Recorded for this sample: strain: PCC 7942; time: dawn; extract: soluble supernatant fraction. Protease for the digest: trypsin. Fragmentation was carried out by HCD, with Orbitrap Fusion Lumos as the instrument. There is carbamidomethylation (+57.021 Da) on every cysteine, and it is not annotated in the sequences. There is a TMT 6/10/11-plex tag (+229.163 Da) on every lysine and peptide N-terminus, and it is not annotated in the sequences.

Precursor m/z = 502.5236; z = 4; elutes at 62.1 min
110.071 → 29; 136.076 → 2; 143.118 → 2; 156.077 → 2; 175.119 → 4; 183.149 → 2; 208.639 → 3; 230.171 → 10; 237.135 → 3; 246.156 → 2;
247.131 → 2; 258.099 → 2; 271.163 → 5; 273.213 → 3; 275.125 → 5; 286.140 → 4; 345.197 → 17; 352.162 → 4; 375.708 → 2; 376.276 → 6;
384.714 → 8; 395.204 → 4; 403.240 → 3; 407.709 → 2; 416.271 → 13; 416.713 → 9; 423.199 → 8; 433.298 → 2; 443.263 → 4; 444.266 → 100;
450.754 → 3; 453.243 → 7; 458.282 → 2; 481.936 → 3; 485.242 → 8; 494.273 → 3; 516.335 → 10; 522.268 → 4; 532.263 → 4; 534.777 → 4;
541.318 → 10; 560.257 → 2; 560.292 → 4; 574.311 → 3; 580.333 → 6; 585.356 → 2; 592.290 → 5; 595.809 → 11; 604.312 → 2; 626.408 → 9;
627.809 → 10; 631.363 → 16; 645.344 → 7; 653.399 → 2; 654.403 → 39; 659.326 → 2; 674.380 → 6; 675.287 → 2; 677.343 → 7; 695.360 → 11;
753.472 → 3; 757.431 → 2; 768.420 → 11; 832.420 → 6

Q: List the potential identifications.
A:
- DVPLVADVHHN(+0.98)GM(+15.99)K (prob. 0.99)

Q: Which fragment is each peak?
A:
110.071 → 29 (imm(H)); 136.076 → 2 (?); 143.118 → 2 (?); 156.077 → 2 (?); 175.119 → 4 (?); 183.149 → 2 (?); 208.639 → 3 (?); 230.171 → 10 (tag ion); 237.135 → 3 (int. VH); 246.156 → 2 (?);
247.131 → 2 (int. HH-CO); 258.099 → 2 (?); 271.163 → 5 (?); 273.213 → 3 (?); 275.125 → 5 (int. HH); 286.140 → 4 (int. VAD); 345.197 → 17 (b1); 352.162 → 4 (int. DVH); 375.708 → 2 (?); 376.276 → 6 (y1);
384.714 → 8 (y5-CH4SO 2+); 395.204 → 4 (?); 403.240 → 3 (?); 407.709 → 2 (?); 416.271 → 13 (a2); 416.713 → 9 (y5 2+); 423.199 → 8 (int. ADVH); 433.298 → 2 (?); 443.263 → 4 (?); 444.266 → 100 (b2);
450.754 → 3 (?); 453.243 → 7 (y6-CH4SO 2+); 458.282 → 2 (?); 481.936 → 3 (?); 485.242 → 8 (y6 2+); 494.273 → 3 (?); 516.335 → 10 (y3-CH4SO); 522.268 → 4 (?); 532.263 → 4 (?); 534.777 → 4 (y7 2+);
541.318 → 10 (b3); 560.257 → 2 (?); 560.292 → 4 (y8-CH4SO 2+); 574.311 → 3 (?); 580.333 → 6 (y3); 585.356 → 2 (?); 592.290 → 5 (y8 2+); 595.809 → 11 (y9-CH4SO 2+); 604.312 → 2 (?); 626.408 → 9 (a4);
627.809 → 10 (y9 2+); 631.363 → 16 (y4-CH4SO); 645.344 → 7 (y10-CH4SO 2+); 653.399 → 2 (?); 654.403 → 39 (b4); 659.326 → 2 (?); 674.380 → 6 (?); 675.287 → 2 (?); 677.343 → 7 (y10 2+); 695.360 → 11 (y4);
753.472 → 3 (b5); 757.431 → 2 (?); 768.420 → 11 (y5-CH4SO); 832.420 → 6 (y5)